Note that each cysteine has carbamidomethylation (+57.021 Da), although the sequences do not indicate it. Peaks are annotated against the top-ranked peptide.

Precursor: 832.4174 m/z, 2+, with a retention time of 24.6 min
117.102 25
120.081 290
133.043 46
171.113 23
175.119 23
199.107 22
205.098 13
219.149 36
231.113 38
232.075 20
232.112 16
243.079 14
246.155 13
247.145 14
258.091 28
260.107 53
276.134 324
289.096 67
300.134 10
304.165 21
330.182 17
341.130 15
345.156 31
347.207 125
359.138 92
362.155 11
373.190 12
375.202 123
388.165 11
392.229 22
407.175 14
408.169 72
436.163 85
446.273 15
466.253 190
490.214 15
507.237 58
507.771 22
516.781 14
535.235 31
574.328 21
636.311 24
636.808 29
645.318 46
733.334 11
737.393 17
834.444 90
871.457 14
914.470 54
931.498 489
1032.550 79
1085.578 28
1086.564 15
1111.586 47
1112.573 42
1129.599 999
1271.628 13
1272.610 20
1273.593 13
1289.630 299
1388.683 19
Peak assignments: {"immonium F": 120.081, "immonium C(cam)": 133.043, "internal-PT-CO": 171.113, "y1": 175.119, "internal-PT": 199.107, "internal-GF": 205.098, "internal-FV-CO": 219.149, "internal-VC-CO": 232.112, "y2": 246.155, "internal-FV": 247.145, "internal-CP": 258.091, "internal-VC": 260.107, "b3": 276.134, "internal-GFV": 304.165, "internal-CPT-H2O": 341.130, "a4": 347.207, "internal-CPT": 359.138, "b4": 375.202, "internal-FVC": 407.175, "y4": 446.273, "y8++": 466.253, "a5": 507.237, "y9-H2O++": 507.771, "y9++": 516.781, "b5": 535.235, "y5": 574.328, "y11-H2O++": 636.311, "y11-NH3++": 636.808, "y11++": 645.318, "b7": 733.334, "y6": 737.393, "y7": 834.444, "y8-NH3": 914.470, "y8": 931.498, "y9": 1032.550, "y10-H2O": 1111.586, "y10-NH3": 1112.573, "y10": 1129.599, "y11-H2O": 1271.628, "y11-NH3": 1272.610, "y11": 1289.630}
Proposed sequence: AGFVCPTPPYQSLAR
Chance of being right: 0.99
Modified residues: only the fixed ones; Monoisotopic mass: 1662.8188 Da; Precursor error: +0.9 ppm; Matched intensity: 88%; Bonds covered: 11 of 14; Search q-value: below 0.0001; Precursor neutral mass: 1662.820 Da; Order taken from the database: A1-F3, S12-L13

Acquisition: Proteins were digested with trypsin. The spectra were recorded on Orbitrap Exploris 480.